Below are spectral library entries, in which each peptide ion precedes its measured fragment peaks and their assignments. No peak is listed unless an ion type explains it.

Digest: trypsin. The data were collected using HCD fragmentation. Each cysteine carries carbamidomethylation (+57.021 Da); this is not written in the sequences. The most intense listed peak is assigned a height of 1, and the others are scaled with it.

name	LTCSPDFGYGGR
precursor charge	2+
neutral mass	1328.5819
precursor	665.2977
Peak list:
(133.0428 0.22) [imm C(cam)]
(136.0753 0.07) [imm Y]
(187.1436 0.20) [a2]
(197.1279 0.05) [b2-H2O]
(215.1379 0.23) [b2]
(220.0748 0.12) [CS-CO internal]
(248.0700 0.13) [CS internal]
(262.0860 0.08) [TC internal]
(289.1617 0.09) [y3]
(357.1576 0.16) [b3-H2O]
(434.7003 0.20) [y8 2+]
(452.2208 0.05) [y4]
(469.2112 0.07) [y9-H2O 2+]
(509.2437 0.17) [y5]
(656.3134 0.40) [y6]
(771.3436 0.10) [y7]
(868.3929 1.00) [y8]
(955.4248 0.52) [y9]
(1115.4548 0.44) [y10]
(1216.5070 0.07) [y11]
//
Confidence in the match: almost certain

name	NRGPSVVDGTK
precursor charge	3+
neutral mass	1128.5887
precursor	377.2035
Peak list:
(129.1023 0.60) [y1-H2O]
(130.0865 0.24) [y1-NH3]
(147.1130 0.49) [y1]
(215.1026 0.06) [VD internal]
(230.1499 0.05) [y2-H2O]
(247.6260 0.05) [b5-H2O 2+]
(248.1607 0.11) [y2]
(254.1242 0.05) [b2-NH3]
(260.1429 0.14) [y5 2+]
(271.1503 0.15) [b2]
(287.1707 0.06) [y3-H2O]
(305.1816 0.76) [y3]
(328.1731 0.39) [b3]
(402.1970 0.13) [y4-H2O]
(420.2086 0.97) [y4]
(484.2605 0.16) [a5]
(494.2474 0.63) [b5-H2O]
(501.2652 0.15) [y5-H2O]
(512.2579 0.93) [b5]
(519.2780 1.00) [y5]
(583.3282 0.51) [a6]
(593.3108 0.15) [b6-H2O]
(611.3252 0.75) [b6]
(618.3475 0.17) [y6]
(705.3782 0.11) [y7]
//
Confidence in the match: almost certain

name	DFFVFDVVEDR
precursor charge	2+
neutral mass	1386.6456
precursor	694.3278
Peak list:
(120.0808 0.80) [imm F]
(175.1188 0.21) [y1]
(219.1489 0.20) [FV-CO internal]
(235.1073 0.60) [a2]
(247.1435 0.08) [FV internal]
(263.1023 0.63) [b2]
(290.1445 0.11) [y2]
(362.1704 0.03) [VFD internal]
(392.1605 0.03) [b3-H2O]
(410.1703 0.46) [b3]
(419.1883 0.11) [y3]
(509.2389 0.03) [b4]
(518.2566 0.12) [y4]
(617.3243 0.30) [y5]
(732.3538 0.32) [y6]
(879.4180 1.00) [y7]
(978.4855 0.42) [y8]
(1125.5552 0.24) [y9]
//
Confidence in the match: almost certain

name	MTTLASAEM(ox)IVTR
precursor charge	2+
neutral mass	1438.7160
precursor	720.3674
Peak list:
(175.1199 0.23) [y1]
(205.1004 0.18) [a2]
(233.0950 0.19) [b2]
(276.1670 0.15) [y2]
(316.1327 0.65) [b3-H2O]
(635.3491 0.15) [y5]
(700.3971 0.16) [y6-CH4SO]
(764.3942 0.25) [y6]
(818.4052 1.00) [y7-NH3]
(835.4302 0.31) [y7]
(858.4664 0.56) [y8-CH4SO]
(922.4664 0.85) [y8]
(929.5067 0.55) [y9-CH4SO]
(993.5032 0.90) [y9]
(1106.5781 0.15) [y10]
(1207.6237 0.17) [y11]
//
Confidence in the match: almost certain